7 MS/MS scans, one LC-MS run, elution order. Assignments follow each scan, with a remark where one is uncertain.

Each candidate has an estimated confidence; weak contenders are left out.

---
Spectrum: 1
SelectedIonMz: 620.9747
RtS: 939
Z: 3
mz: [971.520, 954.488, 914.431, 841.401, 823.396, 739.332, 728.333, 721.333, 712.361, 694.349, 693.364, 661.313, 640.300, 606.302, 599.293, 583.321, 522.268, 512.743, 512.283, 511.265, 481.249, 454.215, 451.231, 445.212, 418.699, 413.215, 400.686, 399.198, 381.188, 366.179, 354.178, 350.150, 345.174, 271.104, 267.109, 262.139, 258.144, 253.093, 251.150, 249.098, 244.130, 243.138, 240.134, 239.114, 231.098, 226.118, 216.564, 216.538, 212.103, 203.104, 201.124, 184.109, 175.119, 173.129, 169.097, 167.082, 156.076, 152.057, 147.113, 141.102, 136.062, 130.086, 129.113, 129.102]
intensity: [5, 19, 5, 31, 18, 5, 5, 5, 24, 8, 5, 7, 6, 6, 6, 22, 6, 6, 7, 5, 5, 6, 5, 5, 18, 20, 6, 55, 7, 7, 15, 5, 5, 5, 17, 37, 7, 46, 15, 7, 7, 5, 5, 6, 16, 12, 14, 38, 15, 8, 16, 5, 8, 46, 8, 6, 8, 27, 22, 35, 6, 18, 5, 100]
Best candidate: APNKEHTEIEEALHDK - 0.99
Observed mass: 1859.902 Da
Residues whose order the peaks leave open: A1-P2, N3-E8
Marked peaks:
129.102,y1-H2O
130.086,y1-NH3
141.102,a2
147.113,y1
169.097,b2
244.130,y2-H2O
262.139,y2
366.179,internal-LHD
381.188,y3-H2O
399.198,y3
445.212,b8-H2O++
451.231,internal-EALH
454.215,b8++
512.283,y4
522.268,b5-H2O
583.321,y5
606.302,internal-PNKEH
694.349,y6-H2O
712.361,y6
823.396,y7-H2O
841.401,y7
954.488,y8

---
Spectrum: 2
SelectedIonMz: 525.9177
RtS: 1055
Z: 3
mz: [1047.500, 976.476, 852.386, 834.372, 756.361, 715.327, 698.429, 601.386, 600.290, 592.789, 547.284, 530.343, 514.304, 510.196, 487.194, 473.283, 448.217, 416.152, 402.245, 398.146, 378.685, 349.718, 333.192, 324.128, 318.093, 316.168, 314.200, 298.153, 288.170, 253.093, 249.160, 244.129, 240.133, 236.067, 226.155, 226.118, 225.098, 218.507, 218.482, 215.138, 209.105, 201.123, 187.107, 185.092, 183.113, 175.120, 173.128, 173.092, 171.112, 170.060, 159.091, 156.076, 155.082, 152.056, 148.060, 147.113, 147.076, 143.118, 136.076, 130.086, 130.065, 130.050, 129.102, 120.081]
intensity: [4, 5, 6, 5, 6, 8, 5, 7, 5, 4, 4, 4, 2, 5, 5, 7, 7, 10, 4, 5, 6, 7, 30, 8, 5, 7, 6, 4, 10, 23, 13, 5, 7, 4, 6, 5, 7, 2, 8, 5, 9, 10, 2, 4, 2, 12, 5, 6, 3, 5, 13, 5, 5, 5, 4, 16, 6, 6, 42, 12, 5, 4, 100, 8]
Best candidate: IYDHAEGDKVDWK - 0.99
Observed mass: 1574.731 Da
Residues whose order the peaks leave open: I1-D3, E6-K9
Marked peaks:
129.102,y1-H2O
130.086,y1-NH3
136.076,Imm-Y
147.113,y1
159.091,Imm-W
249.160,a2
316.168,y2-NH3
324.128,internal-DHA
333.192,y2
448.217,y3
487.194,internal-YDHA
547.284,y4
592.789,y10++
715.327,b12++
976.476,y8
1047.500,y9

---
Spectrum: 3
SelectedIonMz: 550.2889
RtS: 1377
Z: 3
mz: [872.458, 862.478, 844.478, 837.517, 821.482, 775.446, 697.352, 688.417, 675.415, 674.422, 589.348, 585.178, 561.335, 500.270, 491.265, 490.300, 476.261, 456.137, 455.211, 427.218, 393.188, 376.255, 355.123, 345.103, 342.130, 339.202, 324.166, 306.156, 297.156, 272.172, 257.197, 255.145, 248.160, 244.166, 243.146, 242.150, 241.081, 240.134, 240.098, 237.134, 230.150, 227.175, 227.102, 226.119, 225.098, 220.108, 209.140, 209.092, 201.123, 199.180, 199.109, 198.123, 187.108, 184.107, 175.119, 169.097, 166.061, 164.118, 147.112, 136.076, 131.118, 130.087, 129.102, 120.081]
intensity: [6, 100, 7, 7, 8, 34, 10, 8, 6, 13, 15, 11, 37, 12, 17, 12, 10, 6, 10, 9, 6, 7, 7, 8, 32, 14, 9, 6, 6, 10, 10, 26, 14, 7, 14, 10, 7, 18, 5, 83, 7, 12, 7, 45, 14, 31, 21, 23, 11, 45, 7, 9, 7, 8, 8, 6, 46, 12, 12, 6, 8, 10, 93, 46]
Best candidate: ILQENDDFIANKTK - 0.99
Observed mass: 1647.845 Da
Residues whose order the peaks leave open: Q3-D7
Marked peaks:
120.081,Imm-F
129.102,y1-H2O
130.087,y1-NH3
147.112,y1
199.180,a2
227.175,b2
230.150,y2-H2O
248.160,y2
376.255,y3
490.300,y4
561.335,y5
674.422,y6
821.482,y7

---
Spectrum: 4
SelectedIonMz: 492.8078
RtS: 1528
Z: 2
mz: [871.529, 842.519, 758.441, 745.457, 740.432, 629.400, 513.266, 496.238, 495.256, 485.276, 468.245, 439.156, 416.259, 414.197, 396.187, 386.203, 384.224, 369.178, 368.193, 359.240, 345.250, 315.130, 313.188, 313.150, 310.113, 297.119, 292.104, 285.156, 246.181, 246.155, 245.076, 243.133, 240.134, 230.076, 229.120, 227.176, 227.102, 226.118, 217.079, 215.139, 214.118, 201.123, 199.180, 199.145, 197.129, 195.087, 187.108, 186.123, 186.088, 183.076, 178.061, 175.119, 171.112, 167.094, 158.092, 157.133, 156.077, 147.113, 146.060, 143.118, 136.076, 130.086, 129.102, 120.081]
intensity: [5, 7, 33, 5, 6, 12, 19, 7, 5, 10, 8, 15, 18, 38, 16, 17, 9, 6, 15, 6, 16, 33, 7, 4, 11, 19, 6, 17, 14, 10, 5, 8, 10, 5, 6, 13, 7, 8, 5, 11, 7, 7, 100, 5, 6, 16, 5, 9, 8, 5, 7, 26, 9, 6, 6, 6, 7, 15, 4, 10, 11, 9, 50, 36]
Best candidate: LIEANVVVK - 0.99
Observed mass: 983.601 Da
Residues whose order the peaks leave open: A4-V6
Marked peaks:
129.102,y1-H2O
130.086,y1-NH3
147.113,y1
199.180,a2
227.176,b2
246.181,y2
285.156,internal-ANV
297.119,internal-EAN-H2O
313.188,internal-NVV
315.130,internal-EAN
345.250,y3
384.224,internal-ANVV
414.197,internal-EANV
629.400,y6
740.432,y7-H2O
758.441,y7
871.529,y8

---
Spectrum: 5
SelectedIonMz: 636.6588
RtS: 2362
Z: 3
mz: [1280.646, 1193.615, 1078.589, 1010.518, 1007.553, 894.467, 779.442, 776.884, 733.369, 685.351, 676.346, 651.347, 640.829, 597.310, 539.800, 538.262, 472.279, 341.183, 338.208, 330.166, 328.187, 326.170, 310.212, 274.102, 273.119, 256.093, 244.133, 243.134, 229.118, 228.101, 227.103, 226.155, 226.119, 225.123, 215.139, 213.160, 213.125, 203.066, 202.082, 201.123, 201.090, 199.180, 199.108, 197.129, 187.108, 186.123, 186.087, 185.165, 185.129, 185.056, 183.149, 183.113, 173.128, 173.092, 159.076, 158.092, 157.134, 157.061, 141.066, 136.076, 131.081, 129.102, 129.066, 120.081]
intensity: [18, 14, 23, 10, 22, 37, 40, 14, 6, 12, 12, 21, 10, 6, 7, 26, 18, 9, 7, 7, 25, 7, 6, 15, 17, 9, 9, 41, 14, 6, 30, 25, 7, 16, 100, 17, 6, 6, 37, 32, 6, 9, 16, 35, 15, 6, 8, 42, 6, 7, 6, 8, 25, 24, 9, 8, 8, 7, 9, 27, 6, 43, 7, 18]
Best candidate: EGPTEVTDAFGNKSVVEK at M+1 - 0.45; something unlisted - 0.55
Observed mass: 1906.955 Da (M+1 peak)
Marked peaks:
120.081,Imm-F
129.102,y1-H2O
159.076,a2
539.800,y10++
597.310,y11++
1007.553,y9
1078.589,y10
1193.615,y11

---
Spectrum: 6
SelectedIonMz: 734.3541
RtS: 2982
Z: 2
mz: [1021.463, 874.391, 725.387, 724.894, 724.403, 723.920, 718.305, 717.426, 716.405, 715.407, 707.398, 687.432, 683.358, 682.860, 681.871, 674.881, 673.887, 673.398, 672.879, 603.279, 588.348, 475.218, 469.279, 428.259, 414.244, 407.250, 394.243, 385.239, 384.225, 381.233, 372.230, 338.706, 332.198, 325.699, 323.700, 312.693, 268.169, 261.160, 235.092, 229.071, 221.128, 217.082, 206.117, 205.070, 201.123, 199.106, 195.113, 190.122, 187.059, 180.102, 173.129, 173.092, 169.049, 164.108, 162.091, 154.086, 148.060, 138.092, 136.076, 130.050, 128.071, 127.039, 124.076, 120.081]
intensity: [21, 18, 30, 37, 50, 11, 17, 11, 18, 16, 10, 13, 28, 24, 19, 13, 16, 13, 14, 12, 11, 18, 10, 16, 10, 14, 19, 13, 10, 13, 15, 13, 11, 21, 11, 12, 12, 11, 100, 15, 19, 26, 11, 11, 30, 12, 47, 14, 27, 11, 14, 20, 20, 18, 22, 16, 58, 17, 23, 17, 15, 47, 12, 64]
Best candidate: VPTFEGADGFVLSE - 0.80; something unlisted - 0.20
Observed mass: 1466.694 Da
Marked peaks:
120.081,Imm-F
130.050,y1-H2O
148.060,y1
217.082,y2-H2O
235.092,y2
475.218,internal-PTFE
603.279,internal-PTFEGA
874.391,b9
1021.463,b10

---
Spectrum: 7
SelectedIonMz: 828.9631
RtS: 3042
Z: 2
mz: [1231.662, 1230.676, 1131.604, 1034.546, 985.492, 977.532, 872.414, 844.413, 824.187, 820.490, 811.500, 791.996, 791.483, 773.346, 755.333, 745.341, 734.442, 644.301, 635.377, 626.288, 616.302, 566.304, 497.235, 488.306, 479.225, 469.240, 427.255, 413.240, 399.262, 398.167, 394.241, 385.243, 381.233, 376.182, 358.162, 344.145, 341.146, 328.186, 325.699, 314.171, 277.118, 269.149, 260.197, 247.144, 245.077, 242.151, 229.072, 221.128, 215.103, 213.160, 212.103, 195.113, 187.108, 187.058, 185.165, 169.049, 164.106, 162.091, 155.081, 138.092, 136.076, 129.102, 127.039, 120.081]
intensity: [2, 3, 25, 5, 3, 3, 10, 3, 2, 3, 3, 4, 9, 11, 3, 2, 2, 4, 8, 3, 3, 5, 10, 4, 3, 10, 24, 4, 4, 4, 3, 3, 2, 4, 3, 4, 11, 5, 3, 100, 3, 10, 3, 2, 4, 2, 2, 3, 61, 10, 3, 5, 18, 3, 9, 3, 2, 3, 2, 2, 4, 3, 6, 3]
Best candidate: DVVIVPGGEGVFEVLK - 0.99
Observed mass: 1655.912 Da
Residues whose order the peaks leave open: D1-V2, G8-G10, E13-V14, L15-K16
Marked peaks:
120.081,Imm-F
129.102,y1-H2O
155.081,internal-PG
185.165,internal-VI-CO
187.108,a2
212.103,internal-PGG
213.160,internal-VI
215.103,b2
247.144,internal-VF
260.197,y2
277.118,internal-FE
314.171,b3
341.146,internal-PGGE
398.167,internal-PGGEG
399.262,a4
427.255,b4
488.306,y4
497.235,internal-PGGEGV
566.304,y11++
635.377,y5
734.442,y6
977.532,y9
1034.546,y10
1131.604,y11
1230.676,y12

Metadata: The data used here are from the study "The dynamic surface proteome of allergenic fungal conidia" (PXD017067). Sample details: organism: Alternaria alternata; material: resting conidia. The proteins had been digested by trypsin. Instrument = Q Exactive.